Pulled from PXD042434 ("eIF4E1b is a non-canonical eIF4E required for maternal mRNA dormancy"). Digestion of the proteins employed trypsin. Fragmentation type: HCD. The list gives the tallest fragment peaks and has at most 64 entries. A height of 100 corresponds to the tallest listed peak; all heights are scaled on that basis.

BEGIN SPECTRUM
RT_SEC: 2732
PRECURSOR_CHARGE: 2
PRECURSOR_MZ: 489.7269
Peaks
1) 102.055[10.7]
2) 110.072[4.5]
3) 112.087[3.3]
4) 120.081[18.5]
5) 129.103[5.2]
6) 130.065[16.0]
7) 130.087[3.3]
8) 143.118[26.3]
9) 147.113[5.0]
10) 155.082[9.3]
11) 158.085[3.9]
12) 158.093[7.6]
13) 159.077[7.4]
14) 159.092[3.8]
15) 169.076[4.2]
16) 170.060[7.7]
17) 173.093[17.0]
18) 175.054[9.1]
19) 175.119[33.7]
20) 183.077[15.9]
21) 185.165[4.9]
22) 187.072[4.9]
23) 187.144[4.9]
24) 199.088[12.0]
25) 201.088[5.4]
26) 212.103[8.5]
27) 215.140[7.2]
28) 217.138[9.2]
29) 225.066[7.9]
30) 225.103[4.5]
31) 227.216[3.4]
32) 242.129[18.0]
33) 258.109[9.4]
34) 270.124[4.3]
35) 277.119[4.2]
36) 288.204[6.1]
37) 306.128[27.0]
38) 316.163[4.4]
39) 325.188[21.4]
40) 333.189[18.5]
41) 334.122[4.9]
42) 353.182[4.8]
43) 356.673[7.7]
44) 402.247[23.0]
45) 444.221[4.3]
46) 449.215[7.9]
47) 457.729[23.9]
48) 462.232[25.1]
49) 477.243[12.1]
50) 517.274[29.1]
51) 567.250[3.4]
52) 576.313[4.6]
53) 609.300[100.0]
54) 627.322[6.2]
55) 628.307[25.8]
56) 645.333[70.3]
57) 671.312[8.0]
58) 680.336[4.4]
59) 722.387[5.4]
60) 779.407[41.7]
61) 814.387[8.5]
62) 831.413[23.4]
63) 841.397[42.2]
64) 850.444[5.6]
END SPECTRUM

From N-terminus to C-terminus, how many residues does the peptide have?
Length: 7 residues.

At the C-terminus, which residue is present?
It is arginine (R).

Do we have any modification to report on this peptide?
Yes. On the peptide: oxidation on M1.

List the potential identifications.
M(+15.99)WQDNLR, probability 99%

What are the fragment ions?
112.087  imm(R-NH3)
158.093  y(1)-NH3
159.092  imm(W)
175.119  y(1)
270.124  b(2)-CH4SO
288.204  y(2)
306.128  a(2)
334.122  b(2)
402.247  y(3)
457.729  prec-CH4SO²⁺
517.274  y(4)
627.322  y(5)-H2O
628.307  y(5)-NH3
645.333  y(5)
814.387  y(6)-NH3
831.413  y(6)

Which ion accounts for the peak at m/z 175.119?
The m/z 175.119 peak is y(1), meaning the last residue (R), charge 1+.